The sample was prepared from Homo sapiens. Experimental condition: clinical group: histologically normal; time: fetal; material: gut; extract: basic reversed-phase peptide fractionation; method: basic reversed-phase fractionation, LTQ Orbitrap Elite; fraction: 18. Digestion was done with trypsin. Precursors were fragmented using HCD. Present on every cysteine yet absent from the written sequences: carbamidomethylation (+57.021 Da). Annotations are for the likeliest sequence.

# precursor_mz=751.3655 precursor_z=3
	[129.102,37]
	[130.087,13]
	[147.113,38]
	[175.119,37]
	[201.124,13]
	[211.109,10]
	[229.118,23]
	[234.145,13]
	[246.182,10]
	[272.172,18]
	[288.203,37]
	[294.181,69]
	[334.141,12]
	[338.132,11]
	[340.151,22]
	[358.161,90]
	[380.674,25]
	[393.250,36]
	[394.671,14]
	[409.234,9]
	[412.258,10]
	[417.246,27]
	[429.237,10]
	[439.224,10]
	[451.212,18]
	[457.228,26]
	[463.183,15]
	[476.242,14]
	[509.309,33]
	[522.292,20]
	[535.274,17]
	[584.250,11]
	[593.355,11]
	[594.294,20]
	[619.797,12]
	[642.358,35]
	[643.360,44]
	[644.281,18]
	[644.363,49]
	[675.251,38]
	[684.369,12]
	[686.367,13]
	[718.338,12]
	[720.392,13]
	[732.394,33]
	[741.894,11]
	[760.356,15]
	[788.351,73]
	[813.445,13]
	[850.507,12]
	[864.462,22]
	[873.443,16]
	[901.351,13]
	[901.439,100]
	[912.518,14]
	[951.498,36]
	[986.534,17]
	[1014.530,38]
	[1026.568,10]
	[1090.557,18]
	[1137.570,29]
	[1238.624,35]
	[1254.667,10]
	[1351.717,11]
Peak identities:
y1-18	129.102
y1-17	130.087
y1	147.113
y2	234.145
b5^2+	338.132
b6^2+	394.671
b7^2+	451.212
y10^2+	476.242
y5	535.274
y13^2+	619.797
b5	675.251
y7	720.392
Shortlist:
1) DRDQCILITGESGSGKTEASK, probability 90%
Molecular formula: C90H154N28O37S
Monoisotopic mass: 2251.0750 Da
Precursor mass error: -0.2 ppm
Matched intensity: 15%
Source protein: Unconventional myosin-Ia (MYO1A, Q9UBC5)
Protein positions: 92-112